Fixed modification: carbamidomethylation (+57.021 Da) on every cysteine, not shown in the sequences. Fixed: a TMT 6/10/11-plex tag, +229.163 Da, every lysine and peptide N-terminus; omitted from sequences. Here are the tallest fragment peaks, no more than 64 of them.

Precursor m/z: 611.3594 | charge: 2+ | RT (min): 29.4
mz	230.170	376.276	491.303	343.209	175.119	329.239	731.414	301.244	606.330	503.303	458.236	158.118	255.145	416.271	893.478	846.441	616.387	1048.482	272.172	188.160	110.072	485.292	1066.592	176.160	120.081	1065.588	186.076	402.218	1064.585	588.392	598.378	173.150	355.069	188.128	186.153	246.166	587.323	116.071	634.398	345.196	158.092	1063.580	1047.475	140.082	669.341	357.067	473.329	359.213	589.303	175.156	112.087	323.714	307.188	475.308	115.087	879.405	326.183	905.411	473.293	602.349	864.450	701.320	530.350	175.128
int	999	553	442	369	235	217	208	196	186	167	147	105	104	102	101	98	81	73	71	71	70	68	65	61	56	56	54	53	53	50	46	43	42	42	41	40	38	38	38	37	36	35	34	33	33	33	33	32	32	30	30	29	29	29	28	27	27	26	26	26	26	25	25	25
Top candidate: VSSIN(deam)DK
Confidence in the match: 0.99
Next best: none found
Calculated monoisotopic mass: 1220.7018 Da | Precursor mass error: +2.0 ppm | Intensity explained: 58% | Backbone bonds with an ion: 6 of 6 | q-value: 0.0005 | Taxon: Mus musculus | Neutral mass: 1220.704 Da
Matched peaks: 230.17 = tag ion; 301.24 = a1; 329.24 = b1; 376.28 = y1; 416.27 = b2; 473.29 = y2-H2O; 475.31 = a3; 485.29 = b3-H2O; 491.30 = y2; 503.30 = b3; 588.39 = a4; 589.30 = y3-NH3; 598.38 = b4-H2O; 602.35 = prec-H2O++; 606.33 = y3; 616.39 = b4; 731.41 = b5; 846.44 = b6; 893.48 = y6

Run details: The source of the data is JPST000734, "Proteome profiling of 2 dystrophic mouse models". Derived from Mus musculus. The sample: strain: C57BL/6 background; material: tibialis anterior muscle; health: mixed: healthy and Duchenne muscular dystrophy models; time: 80 weeks of age; multiplexed genotypes: wild type, mdx, mdx52 (3 mice each); fraction: IEF fraction 22. The digest was prepared with trypsin. Precursors were fragmented using HCD; instrument: Q Exactive.